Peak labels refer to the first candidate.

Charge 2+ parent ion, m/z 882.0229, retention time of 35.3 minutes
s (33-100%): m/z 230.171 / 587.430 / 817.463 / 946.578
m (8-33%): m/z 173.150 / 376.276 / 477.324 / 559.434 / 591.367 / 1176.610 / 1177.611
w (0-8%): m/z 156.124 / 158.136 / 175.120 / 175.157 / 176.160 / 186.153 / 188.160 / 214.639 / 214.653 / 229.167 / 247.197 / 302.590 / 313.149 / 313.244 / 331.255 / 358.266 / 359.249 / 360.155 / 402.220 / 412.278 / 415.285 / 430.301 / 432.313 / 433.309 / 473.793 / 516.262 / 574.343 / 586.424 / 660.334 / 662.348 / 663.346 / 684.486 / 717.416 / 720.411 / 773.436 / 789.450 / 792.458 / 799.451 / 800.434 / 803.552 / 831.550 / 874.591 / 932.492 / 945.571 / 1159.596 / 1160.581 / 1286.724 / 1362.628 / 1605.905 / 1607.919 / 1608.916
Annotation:
m/z 230.171: tag ion
m/z 358.266: y1-H2O
m/z 359.249: y1-NH3
m/z 360.155: internal PFD
m/z 376.276: y1
m/z 473.793: b4++
m/z 477.324: y2
m/z 559.434: a1
m/z 574.343: y3-NH3
m/z 587.430: b1
m/z 591.367: y3
m/z 684.486: b2
m/z 720.411: y4
m/z 799.451: y5-H2O
m/z 800.434: y5-NH3
m/z 803.552: a3
m/z 817.463: y5
m/z 831.550: b3
m/z 932.492: y6
m/z 946.578: b4
m/z 1159.596: y8-NH3
m/z 1176.610: y8
m/z 1177.611: y8 isotope
m/z 1286.724: b7
Top candidate: (tmt)-K(tmt)PFDPENTK(tmt)
ID confidence: near certain
Mods: a TMT 6/10/11-plex tag on the N-terminus, a TMT 6/10/11-plex tag on K1 and a TMT 6/10/11-plex tag on K9 | Precursor error: +4.5 ppm | Bonds covered: 8 of 8 | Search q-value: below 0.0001 | Protein: Alpha-1-antitrypsin 1-5 (Serpina1e, Q00898) | Organism: Mus musculus | Residues whose order the peaks leave open: none

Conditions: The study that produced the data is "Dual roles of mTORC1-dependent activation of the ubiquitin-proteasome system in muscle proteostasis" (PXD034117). Sample organism: Mus musculus. Sample details: material: skeletal muscle. enzyme=trypsin. Instrument: Q Exactive HF.